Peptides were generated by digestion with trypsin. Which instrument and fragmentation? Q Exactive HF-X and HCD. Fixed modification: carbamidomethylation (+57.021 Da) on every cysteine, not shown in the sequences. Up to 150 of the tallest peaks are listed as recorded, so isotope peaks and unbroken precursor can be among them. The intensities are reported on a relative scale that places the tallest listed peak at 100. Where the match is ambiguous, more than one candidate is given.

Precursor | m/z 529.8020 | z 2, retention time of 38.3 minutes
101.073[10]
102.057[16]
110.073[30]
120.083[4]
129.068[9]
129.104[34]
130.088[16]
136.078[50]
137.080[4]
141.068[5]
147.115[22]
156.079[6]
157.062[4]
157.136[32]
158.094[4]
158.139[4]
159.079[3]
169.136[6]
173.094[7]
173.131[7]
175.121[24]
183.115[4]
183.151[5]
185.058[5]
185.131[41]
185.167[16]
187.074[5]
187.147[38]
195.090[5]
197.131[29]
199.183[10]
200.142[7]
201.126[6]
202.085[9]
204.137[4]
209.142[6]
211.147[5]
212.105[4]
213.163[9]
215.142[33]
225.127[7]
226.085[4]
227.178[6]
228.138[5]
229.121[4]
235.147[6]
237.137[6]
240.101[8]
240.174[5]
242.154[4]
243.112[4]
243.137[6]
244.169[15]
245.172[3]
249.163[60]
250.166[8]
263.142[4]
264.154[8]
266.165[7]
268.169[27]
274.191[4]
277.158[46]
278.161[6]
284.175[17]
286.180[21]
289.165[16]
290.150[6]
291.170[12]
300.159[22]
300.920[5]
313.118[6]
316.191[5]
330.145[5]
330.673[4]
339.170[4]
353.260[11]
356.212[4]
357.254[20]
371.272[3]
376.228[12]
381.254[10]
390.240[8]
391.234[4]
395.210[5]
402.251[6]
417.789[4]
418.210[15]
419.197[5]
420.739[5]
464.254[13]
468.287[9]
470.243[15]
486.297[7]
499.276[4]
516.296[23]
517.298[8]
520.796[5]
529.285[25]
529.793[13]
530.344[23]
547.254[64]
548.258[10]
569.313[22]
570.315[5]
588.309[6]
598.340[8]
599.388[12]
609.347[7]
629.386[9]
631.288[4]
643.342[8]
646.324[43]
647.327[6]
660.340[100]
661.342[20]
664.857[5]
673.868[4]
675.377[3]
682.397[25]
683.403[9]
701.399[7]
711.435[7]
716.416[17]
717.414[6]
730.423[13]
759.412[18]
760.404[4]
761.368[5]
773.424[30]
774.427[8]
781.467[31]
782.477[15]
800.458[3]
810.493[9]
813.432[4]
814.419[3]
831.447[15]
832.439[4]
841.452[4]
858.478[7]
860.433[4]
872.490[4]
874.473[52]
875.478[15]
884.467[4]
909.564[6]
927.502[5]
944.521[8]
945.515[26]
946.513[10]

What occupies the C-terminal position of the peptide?
Arginine, i.e. R.

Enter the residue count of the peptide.
Length: 9 residues.

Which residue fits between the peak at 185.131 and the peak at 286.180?
The gap is 101.049, which matches threonine (T), residue mass 101.048.

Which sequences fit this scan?
#1 IATIIEENR - firm

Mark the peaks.
175.12	y1
289.17	y2
418.21	y3
547.25	y4
660.34	y5
330.67	y5++
773.42	y6
874.47	y7
945.52	y8
185.13	b2
286.18	b3
158.09	y1-NH3
927.50	y8-H2O
464.25	y8-H2O++
268.17	b3-H2O
381.25	b4-H2O
157.14	a2
520.80	p-H2O++
102.06	E immonium
158.14	a2 M+1
548.26	y4 M+1
661.34	y5 M+1
774.43	y6 M+1
875.48	y7 M+1
946.51	y8 M+1
Likely co-fragmented peptide: ADLLVQEDR/2 at m/z 529.78, with b2 187.07, y2 290.15, b3 300.16, y3 419.20, y5 646.32, y6 759.41, y7 872.49